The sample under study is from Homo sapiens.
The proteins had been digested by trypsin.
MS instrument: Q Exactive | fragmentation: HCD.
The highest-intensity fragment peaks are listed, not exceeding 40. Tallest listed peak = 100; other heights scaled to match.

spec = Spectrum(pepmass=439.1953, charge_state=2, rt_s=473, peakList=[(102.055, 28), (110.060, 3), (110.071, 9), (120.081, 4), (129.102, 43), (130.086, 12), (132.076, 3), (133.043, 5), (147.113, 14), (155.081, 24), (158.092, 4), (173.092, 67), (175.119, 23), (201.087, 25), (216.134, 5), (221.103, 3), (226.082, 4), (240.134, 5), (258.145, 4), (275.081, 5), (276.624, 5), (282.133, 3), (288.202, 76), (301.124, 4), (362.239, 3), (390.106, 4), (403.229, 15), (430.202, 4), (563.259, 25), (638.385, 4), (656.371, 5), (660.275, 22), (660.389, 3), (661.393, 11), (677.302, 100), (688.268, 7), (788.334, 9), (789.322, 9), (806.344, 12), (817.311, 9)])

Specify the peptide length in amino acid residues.
A total of 7 residues.

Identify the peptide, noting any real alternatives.
* AENC[+57.0215]DLR (confidence 99%)

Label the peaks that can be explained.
{"175.12": "y1", "288.20": "y2", "403.23": "y3", "563.26": "y4", "282.13": "y4++", "677.30": "y5", "806.34": "y6", "201.09": "b2", "158.09": "y1-NH3", "660.28": "y5-NH3", "788.33": "y6-H2O", "789.32": "y6-NH3", "173.09": "a2", "275.08": "internal NC[+57.0215]", "390.11": "internal NC[+57.0215]D", "102.06": "Imm-E", "133.04": "Imm-C(cam)"}